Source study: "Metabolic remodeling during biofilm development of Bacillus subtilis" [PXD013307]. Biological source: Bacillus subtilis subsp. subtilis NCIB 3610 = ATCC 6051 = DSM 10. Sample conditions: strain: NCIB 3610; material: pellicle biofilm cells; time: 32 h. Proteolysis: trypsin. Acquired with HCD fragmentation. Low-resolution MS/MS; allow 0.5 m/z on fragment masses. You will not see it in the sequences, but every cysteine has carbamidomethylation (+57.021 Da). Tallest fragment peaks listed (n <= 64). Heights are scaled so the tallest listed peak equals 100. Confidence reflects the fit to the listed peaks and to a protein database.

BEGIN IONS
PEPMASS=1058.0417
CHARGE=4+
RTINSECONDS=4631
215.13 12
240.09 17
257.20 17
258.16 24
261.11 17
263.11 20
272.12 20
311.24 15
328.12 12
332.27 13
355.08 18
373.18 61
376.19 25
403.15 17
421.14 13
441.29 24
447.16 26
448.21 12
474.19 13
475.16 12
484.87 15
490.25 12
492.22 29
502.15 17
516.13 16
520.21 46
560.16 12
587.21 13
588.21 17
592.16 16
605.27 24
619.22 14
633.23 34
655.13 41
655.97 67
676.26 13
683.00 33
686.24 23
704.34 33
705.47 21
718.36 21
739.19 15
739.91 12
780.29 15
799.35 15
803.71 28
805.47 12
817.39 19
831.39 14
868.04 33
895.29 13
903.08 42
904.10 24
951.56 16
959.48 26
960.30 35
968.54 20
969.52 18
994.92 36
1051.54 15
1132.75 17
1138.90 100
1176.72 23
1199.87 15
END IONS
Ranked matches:
* TGVDFIALPCNTAHVYYEEIQQALSVPMLHIVEETIK (90%)
Elemental formula: C191H298N46O58S2 | Calculated monoisotopic mass: 4228.1225 Da | Mass error: +3.6 ppm | Protein: Broad specificity amino-acid racemase RacX (racX, P32960) | Location: 73-109 | Species: Bacillus subtilis | Residues the ladder does not order: T1-V3, P9-L29, E34-K37
Annotated peaks: 240.09 = b3-18, 258.16 = b3, 373.18 = b4, 484.87 = y8^2, 490.25 = y4, 492.22 = a5, 520.21 = b5, 605.27 = a6, 619.22 = y5, 633.23 = b6, 704.34 = b7, 718.36 = y6, 799.35 = b8-18 or b15^2, 817.39 = b8, 831.39 = y7, 968.54 = y8, 1199.87 = y31^3